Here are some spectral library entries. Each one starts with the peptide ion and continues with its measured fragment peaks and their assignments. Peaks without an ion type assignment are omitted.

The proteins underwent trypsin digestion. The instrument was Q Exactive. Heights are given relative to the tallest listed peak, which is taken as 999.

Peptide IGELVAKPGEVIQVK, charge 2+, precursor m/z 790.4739
[129.102,999] y1-18
[130.087,100] y1-17
[147.113,163] y1
[171.113,290] b2
[246.181,143] y2
[272.161,92] a3
[284.124,138] internal PGE
[300.155,990] b3
[341.220,75] internal VIQ
[356.232,113] y3-18
[357.215,127] y3-17
[374.240,106] y3
[383.192,287] internal PGEV
[385.246,135] a4
[399.224,223] internal GELV
[413.240,278] b4
[470.260,102] internal EVIQ
[487.324,129] y4
[496.278,128] internal PGEVI
[512.309,65] b5
[586.392,60] y5
[624.338,193] internal PGEVIQ
[869.510,581] y8
[997.609,119] y9
[1068.644,183] y10
[1093.626,67] b11
[1167.718,64] y11
Conf.: secure